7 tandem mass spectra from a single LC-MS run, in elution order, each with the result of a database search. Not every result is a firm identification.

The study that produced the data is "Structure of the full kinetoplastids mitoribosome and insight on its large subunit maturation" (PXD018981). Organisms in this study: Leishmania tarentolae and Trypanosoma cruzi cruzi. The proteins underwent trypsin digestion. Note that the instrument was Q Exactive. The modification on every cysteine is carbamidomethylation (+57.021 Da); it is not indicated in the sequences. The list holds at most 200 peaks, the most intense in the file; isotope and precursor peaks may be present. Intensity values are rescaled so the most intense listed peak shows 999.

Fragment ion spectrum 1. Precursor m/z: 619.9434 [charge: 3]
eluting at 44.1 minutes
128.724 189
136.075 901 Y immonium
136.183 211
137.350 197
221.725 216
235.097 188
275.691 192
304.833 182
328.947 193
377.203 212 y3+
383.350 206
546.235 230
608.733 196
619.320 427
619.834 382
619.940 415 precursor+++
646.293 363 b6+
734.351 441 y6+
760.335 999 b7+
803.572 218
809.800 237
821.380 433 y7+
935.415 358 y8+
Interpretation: YRDGPGNYNSGYHTEK (90%)
Chemical formula: C80H112N24O28; Matched intensity: 54%; Bonds covered: 6 of 15; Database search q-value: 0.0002; Measured neutral mass: 1856.808 Da

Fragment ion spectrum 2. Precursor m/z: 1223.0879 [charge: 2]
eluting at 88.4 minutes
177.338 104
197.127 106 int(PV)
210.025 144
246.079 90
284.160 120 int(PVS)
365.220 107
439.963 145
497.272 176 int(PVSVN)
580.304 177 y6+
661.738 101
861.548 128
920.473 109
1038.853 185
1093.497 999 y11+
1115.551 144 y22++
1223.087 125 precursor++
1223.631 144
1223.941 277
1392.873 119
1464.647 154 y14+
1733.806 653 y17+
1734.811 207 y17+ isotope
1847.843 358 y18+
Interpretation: NTPVSVNPTAEEIPAESESGTTSK (90%)
Chemical formula: C101H165N27O43; Matched intensity: 66%; Bonds covered: 6 of 23; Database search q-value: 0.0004; Measured neutral mass: 2444.161 Da

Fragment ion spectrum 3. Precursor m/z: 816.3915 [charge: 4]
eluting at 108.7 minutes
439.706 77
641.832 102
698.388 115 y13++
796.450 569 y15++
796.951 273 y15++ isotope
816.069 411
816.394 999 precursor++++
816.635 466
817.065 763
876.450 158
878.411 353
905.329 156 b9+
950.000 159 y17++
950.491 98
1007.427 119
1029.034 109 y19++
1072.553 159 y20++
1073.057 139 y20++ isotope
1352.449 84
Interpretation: SPNESSMGDITSGTFCPVIGDASVPPEKARR (60%); other (40%)
Measured neutral mass: 3261.537 Da

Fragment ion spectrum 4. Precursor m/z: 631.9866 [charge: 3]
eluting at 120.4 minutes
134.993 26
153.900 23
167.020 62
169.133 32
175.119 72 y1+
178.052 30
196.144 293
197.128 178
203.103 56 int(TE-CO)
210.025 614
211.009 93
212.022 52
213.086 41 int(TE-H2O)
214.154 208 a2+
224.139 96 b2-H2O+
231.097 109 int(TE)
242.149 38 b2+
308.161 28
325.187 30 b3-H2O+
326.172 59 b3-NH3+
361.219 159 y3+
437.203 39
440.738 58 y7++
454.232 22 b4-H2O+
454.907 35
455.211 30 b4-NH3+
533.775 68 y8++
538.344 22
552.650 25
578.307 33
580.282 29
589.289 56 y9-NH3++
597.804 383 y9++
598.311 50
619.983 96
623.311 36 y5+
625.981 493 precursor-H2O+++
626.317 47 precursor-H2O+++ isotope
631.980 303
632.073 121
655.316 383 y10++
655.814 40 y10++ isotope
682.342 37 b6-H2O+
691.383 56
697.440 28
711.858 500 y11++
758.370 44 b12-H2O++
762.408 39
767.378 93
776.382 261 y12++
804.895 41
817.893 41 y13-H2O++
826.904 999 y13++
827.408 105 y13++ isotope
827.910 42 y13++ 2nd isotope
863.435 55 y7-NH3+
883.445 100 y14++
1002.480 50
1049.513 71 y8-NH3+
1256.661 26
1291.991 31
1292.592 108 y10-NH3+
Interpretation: QITEIDQWTRFDVSR (99%)
Chemical formula: C83H128N24O27; Matched intensity: 66%; Bonds covered: 11 of 14; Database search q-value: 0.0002; Measured neutral mass: 1892.938 Da

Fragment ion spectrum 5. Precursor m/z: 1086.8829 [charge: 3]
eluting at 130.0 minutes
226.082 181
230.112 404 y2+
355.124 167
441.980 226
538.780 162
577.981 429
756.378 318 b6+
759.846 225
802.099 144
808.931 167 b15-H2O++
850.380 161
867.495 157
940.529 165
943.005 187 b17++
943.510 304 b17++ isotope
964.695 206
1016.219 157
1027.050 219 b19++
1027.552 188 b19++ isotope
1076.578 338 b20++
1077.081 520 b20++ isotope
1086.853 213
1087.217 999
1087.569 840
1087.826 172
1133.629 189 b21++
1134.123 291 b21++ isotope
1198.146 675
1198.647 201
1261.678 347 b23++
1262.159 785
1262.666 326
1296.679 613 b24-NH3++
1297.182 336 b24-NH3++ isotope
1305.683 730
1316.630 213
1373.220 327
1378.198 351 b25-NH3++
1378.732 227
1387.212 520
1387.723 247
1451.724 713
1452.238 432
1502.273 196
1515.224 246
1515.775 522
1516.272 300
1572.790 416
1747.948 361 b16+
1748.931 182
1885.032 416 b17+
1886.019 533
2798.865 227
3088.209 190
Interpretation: TSPQWRPPQVSVASLIHPAVNQQSYEQNP (90%)
Chemical formula: C144H220N42O45; Matched intensity: 30%; Bonds covered: 8 of 28; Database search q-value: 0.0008; Measured neutral mass: 3257.627 Da

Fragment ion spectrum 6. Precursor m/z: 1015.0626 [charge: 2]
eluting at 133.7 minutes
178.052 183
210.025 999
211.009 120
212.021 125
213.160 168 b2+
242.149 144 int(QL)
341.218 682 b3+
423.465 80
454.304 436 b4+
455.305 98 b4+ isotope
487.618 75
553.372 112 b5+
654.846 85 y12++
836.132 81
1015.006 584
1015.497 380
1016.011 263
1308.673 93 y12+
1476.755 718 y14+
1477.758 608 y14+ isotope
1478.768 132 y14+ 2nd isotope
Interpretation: IVQLVPAPLTVEFTDGTTK (90%)
Chemical formula: C93H153N21O29; Matched intensity: 53%; Bonds covered: 5 of 18; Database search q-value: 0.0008; Measured neutral mass: 2028.111 Da

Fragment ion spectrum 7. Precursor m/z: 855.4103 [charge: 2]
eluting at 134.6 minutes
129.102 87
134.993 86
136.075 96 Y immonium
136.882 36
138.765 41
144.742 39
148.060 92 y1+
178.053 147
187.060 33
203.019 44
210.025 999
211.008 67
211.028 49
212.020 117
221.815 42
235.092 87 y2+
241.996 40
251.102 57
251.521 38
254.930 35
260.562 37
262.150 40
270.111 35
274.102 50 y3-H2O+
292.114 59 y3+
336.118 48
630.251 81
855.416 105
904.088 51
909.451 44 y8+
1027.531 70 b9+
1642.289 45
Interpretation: DLKEGEELLLDYGSE (90%)
Chemical formula: C74H116N16O30; Matched intensity: 17%; Bonds covered: 5 of 14; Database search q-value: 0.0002; Measured neutral mass: 1708.806 Da